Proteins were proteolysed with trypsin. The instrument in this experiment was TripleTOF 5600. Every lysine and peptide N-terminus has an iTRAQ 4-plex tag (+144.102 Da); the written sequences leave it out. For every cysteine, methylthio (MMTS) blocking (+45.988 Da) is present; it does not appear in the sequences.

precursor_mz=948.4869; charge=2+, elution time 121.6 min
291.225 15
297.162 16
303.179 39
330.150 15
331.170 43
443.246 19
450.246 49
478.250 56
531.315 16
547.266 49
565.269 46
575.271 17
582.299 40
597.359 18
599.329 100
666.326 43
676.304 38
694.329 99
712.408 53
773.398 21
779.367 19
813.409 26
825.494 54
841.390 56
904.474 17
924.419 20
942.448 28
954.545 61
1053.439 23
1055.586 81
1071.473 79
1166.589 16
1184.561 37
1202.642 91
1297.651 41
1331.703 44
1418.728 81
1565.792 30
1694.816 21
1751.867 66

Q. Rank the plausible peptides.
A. GEFSEFTEILPAQQR (prob. 0.99)

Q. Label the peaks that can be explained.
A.
599.329,y5
694.329,b5
1202.642,y10
1055.586,y9
1418.728,y12
1071.473,b8
954.545,y8
478.250,b3
841.390,b6
825.494,y7
712.408,y6
450.246,a3
547.266,b4-H2O
565.269,b4
1331.703,y11
331.170,b2
666.326,a5
1297.651,b10
582.299,y5-NH3
303.179,y2
676.304,b5-H2O
1184.561,b9
1565.792,y13
942.448,b7
1694.816,y14
924.419,b7-H2O

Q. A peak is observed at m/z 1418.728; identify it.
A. The peak at m/z 1418.728 belongs to y12, i.e. the last 12 residues (SEFTEILPAQQR), charge 1+.